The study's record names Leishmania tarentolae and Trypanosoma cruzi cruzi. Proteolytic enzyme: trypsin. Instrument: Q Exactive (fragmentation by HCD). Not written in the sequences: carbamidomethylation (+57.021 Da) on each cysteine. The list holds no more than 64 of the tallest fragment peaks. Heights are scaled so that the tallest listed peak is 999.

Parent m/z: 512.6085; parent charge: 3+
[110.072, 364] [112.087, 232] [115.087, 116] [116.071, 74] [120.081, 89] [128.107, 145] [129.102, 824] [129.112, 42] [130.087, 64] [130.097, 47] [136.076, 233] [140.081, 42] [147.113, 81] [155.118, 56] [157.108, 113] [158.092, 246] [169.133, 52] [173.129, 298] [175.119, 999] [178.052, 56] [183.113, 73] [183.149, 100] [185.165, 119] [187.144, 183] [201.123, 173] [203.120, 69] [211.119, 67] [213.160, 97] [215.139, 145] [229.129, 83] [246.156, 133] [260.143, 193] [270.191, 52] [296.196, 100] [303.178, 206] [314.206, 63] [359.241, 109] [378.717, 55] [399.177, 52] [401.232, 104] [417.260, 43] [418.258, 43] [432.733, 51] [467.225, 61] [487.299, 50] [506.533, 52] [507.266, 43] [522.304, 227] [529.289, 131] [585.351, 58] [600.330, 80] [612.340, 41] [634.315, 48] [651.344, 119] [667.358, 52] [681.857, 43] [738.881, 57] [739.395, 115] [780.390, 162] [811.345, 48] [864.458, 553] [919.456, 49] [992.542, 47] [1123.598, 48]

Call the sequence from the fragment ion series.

Neutral precursor mass: 1534.804 Da, from m/z 512.6085 at charge 3+.

y ladder, read from the C-terminal end, beginning with water plus a proton (19.018):
y1 175.119: +156.101 = R
y2 246.156: +71.037 = A
y3 359.241: +113.085 = L/I
y4 522.304: +163.063 = Y
y5 651.344: +129.040 = E
y6 780.390: +129.046 = E
Beyond the last y ion, up to the whole peptide (MH+): 755.42 = a gap, left open

b ladder (N-terminus first), start = proton (1.007):
b2 270.191: +269.184 = possibly L/I + R
b3 401.232: +131.041 = M
b4 529.289: +128.057 = Q
b5 600.330: +71.041 = A

Between the cleavages of b 600.330 and y 780.390, by the precursor mass: 156.10 = R

Partial sequence: [269.184]MQAREEYLAR. Read L as L or I.

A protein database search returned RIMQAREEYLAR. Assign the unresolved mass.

269.184 Da is RI, whose residues add up to 269.185.
Peptide mass: 1534.804 Da (calculated).

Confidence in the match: 0.99
Labelled peaks: 175.119 y1; 246.156 y2; 359.241 y3; 522.304 y4; 651.344 y5; 780.390 y6; 270.191 b2; 401.232 b3; 201.123 b3 2+; 529.289 b4; 600.330 b5; 378.717 b6 2+; 157.108 y1-H2O; 158.092 y1-NH3; 229.129 y2-NH3; 634.315 y5-NH3; 919.456 y7-NH3; 739.395 b6-NH3; 129.112 a1; 112.087 imm R-NH3; 136.076 imm Y